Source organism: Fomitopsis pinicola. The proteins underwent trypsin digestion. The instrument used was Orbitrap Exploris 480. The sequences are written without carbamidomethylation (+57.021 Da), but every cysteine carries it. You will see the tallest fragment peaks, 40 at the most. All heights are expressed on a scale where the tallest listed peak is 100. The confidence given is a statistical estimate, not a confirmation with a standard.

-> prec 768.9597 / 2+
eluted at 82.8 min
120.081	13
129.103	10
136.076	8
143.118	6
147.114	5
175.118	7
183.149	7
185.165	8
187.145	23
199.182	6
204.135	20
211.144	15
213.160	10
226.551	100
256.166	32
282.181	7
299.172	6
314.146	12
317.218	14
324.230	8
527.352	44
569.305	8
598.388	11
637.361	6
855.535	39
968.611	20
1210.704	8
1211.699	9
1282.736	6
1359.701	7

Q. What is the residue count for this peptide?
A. It has 16 residues.

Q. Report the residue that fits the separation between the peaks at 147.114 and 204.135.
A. Spacing 57.021 -> glycine (G), residue mass 57.021.

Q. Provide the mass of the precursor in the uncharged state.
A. Evaluating 2 × (m/z − 1.00728) gives 1535.905 Da.

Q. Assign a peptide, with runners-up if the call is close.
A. AALANQISGLAPLLGK (confidence 99%)

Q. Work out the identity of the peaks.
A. y5+ 527.352 | y9+ 855.535 | b3+ 256.166 | y2+ 204.135 | y10+ 968.611 | int(PL) 211.144 | y3+ 317.218 | int(ANQ) 314.146 | y6+ 598.388 | y1-H2O+ 129.103 | y12+ 13C 1211.699 | int(PLL) 324.230 | y12+ 1210.704 | b6+ 569.305 | int(LAP) 282.181 | int(PL-CO) 183.149 | int(LAN) 299.172 | y1+ 147.114